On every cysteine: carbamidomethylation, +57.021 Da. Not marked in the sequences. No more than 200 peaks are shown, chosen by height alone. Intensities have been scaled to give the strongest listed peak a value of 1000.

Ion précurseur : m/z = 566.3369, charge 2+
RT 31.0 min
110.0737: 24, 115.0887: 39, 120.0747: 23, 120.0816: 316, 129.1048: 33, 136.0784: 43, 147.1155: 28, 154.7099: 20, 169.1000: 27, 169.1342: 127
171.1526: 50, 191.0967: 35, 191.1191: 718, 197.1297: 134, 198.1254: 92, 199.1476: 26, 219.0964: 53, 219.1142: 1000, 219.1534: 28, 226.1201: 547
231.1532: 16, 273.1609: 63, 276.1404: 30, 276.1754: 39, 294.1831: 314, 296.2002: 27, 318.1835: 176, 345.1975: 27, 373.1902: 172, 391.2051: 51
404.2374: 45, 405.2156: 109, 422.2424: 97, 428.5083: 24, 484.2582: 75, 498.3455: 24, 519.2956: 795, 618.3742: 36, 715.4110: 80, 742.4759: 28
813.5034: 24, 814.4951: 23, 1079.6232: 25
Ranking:
- AFVVPVPQFK (confidence 0.99)
Modifications: none; Calculated monoisotopic mass: 1130.6488 Da; Precursor error: +9.2 ppm; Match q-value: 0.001; Organism: Clonorchis sinensis; Termini: one end was not made by the enzyme
Ions assigned: y1 (147.1155), y2 (294.1831), y3 (422.2424), y4 (519.2956), y7 (814.4951), b2 (219.1142), b3 (318.1835), y1-H2O (129.1048), y3-NH3 (405.2156), a2 (191.1191), internal-VP-CO (169.1342), internal-VP (197.1297), internal-PQ-CO (198.1254), internal-PQ (226.1201), internal-VVP (296.2002), internal-PQF (373.1902), imm(F) (120.0816)

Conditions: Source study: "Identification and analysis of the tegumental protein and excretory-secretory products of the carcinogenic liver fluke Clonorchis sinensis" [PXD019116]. The study's record names Rattus norvegicus and Clonorchis sinensis. Sample details: time: adult stage. The proteins were cleaved with trypsin. The data come from LTQ Orbitrap Elite.